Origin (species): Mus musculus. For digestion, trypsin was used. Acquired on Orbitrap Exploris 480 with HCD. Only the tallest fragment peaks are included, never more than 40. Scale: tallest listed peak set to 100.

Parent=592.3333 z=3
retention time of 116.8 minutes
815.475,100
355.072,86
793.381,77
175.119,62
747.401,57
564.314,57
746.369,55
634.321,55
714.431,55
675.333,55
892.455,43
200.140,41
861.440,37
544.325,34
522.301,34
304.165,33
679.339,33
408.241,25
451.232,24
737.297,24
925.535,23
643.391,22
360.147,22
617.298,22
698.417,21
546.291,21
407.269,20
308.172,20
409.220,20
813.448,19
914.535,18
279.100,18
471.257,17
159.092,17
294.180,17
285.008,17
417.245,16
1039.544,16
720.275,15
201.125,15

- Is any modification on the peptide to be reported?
  Negative.

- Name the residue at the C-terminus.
  K (lysine).

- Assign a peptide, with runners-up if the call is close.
  1. NLKDYLNVTAVHLFK | 99%

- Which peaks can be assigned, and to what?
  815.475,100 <y7>
355.072,86 <unknown>
793.381,77 <unknown>
175.119,62 <unknown>
747.401,57 <b6>
564.314,57 <unknown>
746.369,55 <unknown>
634.321,55 <b5>
714.431,55 <y6>
675.333,55 <unknown>
892.455,43 <unknown>
200.140,41 <a2>
861.440,37 <b7>
544.325,34 <y4>
522.301,34 <unknown>
304.165,33 <unknown>
679.339,33 <unknown>
408.241,25 <y7 2+>
451.232,24 <unknown>
737.297,24 <unknown>
925.535,23 <unknown>
643.391,22 <y5>
360.147,22 <unknown>
617.298,22 <b5-NH3>
698.417,21 <unknown>
546.291,21 <unknown>
407.269,20 <y3>
308.172,20 <internal-AVH>
409.220,20 <internal-TAVH>
813.448,19 <unknown>
914.535,18 <y8>
279.100,18 <unknown>
471.257,17 <b4>
159.092,17 <unknown>
294.180,17 <y2>
285.008,17 <unknown>
417.245,16 <unknown>
1039.544,16 <unknown>
720.275,15 <unknown>
201.125,15 <unknown>

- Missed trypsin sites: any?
  1 left uncut: after K3.